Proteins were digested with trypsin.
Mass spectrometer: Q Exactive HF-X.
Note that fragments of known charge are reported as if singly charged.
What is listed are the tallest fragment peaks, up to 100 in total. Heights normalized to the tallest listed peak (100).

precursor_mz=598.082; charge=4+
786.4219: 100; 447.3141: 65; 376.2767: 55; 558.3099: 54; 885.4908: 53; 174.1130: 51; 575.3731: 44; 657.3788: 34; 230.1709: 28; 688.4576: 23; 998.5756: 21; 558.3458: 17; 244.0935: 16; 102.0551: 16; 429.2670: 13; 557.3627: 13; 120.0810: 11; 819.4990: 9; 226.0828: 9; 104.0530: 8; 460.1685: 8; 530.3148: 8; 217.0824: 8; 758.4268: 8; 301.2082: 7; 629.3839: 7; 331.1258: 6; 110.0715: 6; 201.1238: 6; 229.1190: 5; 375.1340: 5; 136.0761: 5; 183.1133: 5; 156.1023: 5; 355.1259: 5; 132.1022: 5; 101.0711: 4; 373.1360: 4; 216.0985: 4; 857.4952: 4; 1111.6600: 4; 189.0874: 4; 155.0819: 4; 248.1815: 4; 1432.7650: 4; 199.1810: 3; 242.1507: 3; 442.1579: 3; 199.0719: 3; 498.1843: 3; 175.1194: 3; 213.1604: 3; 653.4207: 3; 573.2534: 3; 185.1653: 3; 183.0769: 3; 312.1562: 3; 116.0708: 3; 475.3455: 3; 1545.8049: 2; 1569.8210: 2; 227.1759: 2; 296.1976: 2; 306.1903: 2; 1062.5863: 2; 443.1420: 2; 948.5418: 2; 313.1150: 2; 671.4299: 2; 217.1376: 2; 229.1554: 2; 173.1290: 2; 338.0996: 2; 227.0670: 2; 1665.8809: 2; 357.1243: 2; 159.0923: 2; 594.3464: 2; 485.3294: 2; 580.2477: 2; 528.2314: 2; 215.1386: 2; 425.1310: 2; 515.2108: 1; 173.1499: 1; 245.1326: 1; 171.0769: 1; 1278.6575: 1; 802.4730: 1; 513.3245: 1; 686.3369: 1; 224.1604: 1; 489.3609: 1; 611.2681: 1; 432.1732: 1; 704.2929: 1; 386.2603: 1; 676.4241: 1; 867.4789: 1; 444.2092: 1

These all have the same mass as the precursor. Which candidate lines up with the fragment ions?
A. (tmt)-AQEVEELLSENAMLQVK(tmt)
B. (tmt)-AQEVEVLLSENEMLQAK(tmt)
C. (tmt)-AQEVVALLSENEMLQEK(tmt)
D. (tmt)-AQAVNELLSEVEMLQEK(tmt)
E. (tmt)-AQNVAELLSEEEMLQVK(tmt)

Best fit: B
Tally of matched b and y ions: 7 for A, 17 for B, 5 for C, 3 for D and 4 for E.

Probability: 99%
Interpreted peaks:
101.0711: Imm-Q
102.0551: Imm-E
104.0530: Imm-M
173.1290: LS-CO internal
183.1133: LS-H2O internal
185.1653: VL-CO internal
189.0874: SE-CO internal
199.0719: SE-H2O internal
199.1810: LL-CO internal
201.1238: LS internal
213.1604: VL internal
216.0985: EN-CO internal
217.0824: SE internal
217.1376: ML-CO internal
224.1604: y2++
226.0828: EN-H2O internal
227.1759: LL internal
229.1190: EV internal
230.1709: cleaved tag
242.1507: LQ internal
244.0935: EN internal
245.1326: ML internal
301.2082: b1
313.1150: SEN-H2O internal
331.1258: SEN internal
355.1259: ENE-H2O internal
357.1243: NEM-H2O internal
373.1360: ENE internal
375.1340: NEM internal
376.2767: y1
429.2670: b2
444.2092: LSEN internal
447.3141: y2
460.1685: SENE internal
530.3148: a3
557.3627: y3-H2O
558.3099: b3
558.3458: y3-NH3
575.3731: y3
629.3839: a4
657.3788: b4
671.4299: y4-NH3
688.4576: y4
758.4268: a5
786.4219: b5
802.4730: y5-NH3
819.4990: y5
857.4952: a6
867.4789: b6-H2O
885.4908: b6
948.5418: y6
998.5756: b7
1062.5863: y7
1111.6600: b8
1278.6575: y9